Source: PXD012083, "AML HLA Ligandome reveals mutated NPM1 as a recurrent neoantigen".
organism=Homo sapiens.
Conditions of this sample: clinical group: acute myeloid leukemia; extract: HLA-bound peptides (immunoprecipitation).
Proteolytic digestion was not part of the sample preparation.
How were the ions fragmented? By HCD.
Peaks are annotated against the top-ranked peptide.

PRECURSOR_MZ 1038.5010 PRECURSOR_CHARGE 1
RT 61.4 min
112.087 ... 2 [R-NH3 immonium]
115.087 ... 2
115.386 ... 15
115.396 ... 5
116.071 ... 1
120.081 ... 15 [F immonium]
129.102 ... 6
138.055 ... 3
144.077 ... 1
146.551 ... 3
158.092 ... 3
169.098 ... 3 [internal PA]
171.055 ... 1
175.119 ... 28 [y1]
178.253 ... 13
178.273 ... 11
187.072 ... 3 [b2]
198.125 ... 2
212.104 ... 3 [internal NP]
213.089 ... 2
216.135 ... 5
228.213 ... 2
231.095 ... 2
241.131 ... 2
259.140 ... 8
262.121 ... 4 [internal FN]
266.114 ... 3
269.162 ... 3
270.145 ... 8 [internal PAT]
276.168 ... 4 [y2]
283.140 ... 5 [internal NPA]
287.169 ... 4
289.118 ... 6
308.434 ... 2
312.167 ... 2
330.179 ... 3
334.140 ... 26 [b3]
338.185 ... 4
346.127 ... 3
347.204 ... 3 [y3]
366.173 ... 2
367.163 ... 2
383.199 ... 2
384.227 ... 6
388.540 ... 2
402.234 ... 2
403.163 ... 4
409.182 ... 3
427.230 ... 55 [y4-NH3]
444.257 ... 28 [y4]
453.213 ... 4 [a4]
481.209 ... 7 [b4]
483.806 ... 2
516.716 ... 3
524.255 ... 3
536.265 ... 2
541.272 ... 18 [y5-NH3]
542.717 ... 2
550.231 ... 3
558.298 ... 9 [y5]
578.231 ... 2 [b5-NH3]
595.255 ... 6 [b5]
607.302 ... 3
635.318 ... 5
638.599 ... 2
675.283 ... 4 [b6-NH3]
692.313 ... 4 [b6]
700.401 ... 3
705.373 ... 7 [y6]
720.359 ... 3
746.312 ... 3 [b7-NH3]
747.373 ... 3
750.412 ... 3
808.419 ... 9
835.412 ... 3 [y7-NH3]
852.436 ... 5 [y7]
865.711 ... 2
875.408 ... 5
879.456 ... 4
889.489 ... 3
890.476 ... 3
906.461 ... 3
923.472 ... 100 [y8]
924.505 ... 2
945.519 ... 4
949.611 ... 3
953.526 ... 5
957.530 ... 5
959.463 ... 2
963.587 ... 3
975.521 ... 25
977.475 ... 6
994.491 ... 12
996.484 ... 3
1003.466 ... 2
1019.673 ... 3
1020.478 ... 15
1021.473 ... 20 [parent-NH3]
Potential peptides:
1) DAFFNPATR: 99%
Precursor mass error: +0.7 ppm
Matched intensity: 56%
Cleavages seen: 8 of 8
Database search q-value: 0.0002
Protein match: Anoctamin-6 (ANO6, Q4KMQ2)
Residues: 200-208